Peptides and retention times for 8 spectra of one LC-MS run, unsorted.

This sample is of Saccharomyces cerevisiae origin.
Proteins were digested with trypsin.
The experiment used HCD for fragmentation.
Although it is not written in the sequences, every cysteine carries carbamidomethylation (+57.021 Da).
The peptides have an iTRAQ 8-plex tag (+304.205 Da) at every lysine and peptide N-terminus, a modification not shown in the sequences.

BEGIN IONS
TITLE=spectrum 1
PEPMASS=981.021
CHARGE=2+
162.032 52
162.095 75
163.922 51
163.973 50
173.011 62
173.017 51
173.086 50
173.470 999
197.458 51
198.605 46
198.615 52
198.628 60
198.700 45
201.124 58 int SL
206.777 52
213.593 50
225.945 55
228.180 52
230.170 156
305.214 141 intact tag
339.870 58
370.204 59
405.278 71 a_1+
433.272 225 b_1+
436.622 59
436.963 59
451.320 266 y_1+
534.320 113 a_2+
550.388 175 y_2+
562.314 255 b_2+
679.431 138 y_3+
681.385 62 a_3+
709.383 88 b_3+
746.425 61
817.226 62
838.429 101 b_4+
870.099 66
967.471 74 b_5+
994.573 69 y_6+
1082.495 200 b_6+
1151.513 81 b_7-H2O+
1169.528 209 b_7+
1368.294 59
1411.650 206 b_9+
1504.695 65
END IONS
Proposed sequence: QEFEEDSLEVK
Reliability: 99%
Elution time: 19.1 minutes

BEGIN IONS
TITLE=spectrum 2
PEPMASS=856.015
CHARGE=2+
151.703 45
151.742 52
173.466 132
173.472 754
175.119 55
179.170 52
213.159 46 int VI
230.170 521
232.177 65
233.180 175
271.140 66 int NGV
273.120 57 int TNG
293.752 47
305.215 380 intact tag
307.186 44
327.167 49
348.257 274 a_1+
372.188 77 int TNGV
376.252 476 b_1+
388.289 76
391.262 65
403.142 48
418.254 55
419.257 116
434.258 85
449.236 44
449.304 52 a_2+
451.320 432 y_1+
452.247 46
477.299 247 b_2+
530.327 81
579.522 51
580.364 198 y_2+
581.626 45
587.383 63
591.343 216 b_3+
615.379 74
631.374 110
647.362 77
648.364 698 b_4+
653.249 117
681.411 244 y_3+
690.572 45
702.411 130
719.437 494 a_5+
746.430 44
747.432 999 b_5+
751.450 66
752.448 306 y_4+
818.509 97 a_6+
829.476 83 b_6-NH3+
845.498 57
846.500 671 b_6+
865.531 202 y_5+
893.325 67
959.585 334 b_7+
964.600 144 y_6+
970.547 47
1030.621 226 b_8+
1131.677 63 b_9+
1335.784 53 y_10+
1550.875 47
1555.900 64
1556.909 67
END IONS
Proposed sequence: ATNGVVIATEK
Reliability: 99%
Elution time: 13.0 minutes

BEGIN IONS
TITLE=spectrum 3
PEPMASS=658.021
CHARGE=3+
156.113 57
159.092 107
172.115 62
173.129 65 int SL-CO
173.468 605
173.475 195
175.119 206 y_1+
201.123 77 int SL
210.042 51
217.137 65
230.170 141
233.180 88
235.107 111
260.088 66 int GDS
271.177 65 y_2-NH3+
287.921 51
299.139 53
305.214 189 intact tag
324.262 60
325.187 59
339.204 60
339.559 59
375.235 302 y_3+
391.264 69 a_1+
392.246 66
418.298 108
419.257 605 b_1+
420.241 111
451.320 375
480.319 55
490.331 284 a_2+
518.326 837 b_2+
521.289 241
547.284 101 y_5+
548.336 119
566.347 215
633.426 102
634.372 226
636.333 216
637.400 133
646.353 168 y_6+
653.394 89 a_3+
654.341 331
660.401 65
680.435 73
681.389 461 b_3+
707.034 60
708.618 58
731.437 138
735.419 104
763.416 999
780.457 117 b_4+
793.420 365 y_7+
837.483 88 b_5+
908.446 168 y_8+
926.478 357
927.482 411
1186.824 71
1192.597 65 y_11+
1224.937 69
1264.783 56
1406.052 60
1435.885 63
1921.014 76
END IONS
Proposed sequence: NVYVGNIDFVGDSLR
Reliability: 99%
Elution time: 34.3 minutes

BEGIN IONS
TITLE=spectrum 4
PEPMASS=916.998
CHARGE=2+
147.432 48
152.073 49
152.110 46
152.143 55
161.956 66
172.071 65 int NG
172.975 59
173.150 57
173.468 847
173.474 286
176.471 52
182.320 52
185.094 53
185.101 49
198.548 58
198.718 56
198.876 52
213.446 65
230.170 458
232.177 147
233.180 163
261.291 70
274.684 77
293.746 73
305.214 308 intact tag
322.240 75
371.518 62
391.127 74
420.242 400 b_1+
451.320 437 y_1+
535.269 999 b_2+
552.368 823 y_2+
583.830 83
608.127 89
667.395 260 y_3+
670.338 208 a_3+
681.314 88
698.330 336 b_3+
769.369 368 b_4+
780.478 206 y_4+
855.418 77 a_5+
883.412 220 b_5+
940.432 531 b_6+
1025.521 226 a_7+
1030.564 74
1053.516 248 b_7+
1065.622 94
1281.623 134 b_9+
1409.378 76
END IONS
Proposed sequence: DDYANGLLDTK
Reliability: 99%
Elution time: 20.5 minutes

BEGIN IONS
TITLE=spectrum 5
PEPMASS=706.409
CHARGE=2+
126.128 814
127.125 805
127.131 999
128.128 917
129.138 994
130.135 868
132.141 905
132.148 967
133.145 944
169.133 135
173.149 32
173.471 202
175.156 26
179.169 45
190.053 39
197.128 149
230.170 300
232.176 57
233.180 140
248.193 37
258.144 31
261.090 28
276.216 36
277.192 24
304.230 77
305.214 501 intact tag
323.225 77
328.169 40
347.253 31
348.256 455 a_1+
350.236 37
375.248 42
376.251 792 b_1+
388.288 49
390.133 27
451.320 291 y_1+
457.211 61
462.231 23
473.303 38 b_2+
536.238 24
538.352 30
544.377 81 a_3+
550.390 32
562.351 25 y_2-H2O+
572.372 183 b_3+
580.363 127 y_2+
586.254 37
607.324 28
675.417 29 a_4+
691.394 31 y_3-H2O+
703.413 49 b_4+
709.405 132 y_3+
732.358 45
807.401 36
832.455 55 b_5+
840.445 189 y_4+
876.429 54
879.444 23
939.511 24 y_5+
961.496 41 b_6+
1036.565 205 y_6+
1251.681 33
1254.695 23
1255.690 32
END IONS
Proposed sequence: APVMEEK
Reliability: 99%
Elution time: 8.5 minutes

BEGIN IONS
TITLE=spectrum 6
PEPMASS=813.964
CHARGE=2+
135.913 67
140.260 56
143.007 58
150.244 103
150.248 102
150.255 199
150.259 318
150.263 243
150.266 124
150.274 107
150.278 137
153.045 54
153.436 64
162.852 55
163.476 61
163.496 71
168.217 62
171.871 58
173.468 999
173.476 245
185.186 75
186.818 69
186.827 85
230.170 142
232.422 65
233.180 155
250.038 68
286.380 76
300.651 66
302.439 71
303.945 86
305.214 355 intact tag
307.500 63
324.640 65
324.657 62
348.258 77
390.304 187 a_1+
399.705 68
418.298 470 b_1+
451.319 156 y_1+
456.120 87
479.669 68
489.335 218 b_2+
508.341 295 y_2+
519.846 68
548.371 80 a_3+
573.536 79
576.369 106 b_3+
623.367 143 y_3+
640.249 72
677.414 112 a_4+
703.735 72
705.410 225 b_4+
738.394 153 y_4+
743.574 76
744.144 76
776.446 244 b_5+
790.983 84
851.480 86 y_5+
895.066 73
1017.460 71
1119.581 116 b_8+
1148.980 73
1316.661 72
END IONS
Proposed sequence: LASEAIDDGK
Reliability: 99%
Elution time: 13.5 minutes

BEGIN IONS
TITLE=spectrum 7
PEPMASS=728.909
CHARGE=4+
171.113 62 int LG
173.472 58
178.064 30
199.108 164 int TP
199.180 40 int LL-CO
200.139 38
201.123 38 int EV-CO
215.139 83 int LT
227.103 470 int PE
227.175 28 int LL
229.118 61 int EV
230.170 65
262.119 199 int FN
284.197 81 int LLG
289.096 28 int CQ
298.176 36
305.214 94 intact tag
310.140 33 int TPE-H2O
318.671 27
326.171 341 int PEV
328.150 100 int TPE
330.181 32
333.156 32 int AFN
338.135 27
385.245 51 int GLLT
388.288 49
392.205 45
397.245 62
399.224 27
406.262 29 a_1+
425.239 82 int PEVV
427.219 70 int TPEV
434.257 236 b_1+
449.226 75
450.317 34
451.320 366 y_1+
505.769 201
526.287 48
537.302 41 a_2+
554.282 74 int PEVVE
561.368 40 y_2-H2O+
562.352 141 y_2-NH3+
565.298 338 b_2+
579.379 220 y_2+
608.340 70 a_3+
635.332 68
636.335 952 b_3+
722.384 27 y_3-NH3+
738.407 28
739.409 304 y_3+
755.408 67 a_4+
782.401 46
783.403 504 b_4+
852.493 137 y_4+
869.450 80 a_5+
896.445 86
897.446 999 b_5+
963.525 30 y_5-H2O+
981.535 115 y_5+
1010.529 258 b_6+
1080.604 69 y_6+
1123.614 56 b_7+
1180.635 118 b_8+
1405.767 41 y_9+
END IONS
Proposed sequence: EMAFNLLGLLTPEVVELCQK
Reliability: 99%
Elution time: 39.4 minutes

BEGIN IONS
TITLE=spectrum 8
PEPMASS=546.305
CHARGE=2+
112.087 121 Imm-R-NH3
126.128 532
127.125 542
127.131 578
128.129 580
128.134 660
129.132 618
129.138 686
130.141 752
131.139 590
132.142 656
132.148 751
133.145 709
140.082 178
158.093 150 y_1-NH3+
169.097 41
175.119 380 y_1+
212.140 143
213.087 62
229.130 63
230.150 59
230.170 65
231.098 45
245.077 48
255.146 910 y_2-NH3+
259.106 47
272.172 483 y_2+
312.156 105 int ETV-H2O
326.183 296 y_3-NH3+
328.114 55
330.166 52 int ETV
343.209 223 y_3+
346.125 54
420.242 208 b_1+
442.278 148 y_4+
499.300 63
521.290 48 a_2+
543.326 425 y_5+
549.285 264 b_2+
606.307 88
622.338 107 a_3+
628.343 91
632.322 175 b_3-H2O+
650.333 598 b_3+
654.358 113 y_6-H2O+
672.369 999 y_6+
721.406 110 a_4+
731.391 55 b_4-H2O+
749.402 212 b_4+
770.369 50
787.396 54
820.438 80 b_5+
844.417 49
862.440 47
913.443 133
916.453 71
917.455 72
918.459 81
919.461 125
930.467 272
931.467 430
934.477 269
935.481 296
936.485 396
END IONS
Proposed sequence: DETVAPR
Reliability: 99%
Elution time: 3.6 minutes